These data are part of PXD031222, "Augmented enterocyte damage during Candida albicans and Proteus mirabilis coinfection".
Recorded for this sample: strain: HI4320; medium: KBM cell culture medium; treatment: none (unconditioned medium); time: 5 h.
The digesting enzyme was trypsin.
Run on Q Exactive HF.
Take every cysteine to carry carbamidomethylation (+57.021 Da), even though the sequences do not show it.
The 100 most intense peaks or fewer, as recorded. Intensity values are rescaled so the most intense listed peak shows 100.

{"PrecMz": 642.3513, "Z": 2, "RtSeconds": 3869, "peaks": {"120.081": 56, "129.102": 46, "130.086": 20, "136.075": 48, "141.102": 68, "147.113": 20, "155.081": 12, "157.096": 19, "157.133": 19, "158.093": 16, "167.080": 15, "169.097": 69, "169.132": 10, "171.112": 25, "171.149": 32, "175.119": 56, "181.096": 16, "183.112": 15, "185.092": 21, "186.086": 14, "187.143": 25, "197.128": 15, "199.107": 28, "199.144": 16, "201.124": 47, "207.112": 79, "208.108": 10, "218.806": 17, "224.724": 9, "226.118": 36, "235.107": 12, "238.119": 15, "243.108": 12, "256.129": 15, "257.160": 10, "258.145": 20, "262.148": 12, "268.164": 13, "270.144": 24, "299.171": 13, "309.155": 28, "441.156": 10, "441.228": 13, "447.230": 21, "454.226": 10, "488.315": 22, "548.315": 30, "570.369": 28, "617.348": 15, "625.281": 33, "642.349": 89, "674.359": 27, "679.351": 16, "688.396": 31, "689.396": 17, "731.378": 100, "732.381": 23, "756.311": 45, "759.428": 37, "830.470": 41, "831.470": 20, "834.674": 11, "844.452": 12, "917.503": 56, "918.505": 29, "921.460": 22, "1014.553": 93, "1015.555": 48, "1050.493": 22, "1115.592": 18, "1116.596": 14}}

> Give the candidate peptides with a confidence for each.
APTPSAAAELISR (confidence 99%)

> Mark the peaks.
1014.553 y10, 642.349 precursor++, 169.097 b2, 141.102 a2, 917.503 y9, 175.119 y1, 1015.555 y10 M+1, 830.470 y8, 759.428 y7, 688.396 y6, 918.505 y9 M+1, 270.144 b3, 488.315 y4, 831.470 y8 M+1, 1115.592 y11, 689.396 y6 M+1, 158.093 y1-NH3, 617.348 y5, 238.119 int(PSA-H2O), 256.129 int(PSA), 1116.596 y11 M+1, 262.148 y2, 454.226 b5
Another precursor seems to contribute: ALMHGDMPQTIGGGIGQSR, charge 3, m/z 642.65; its peaks: 447.230 y4, 674.359 y7, 731.378 y8, 756.311 b7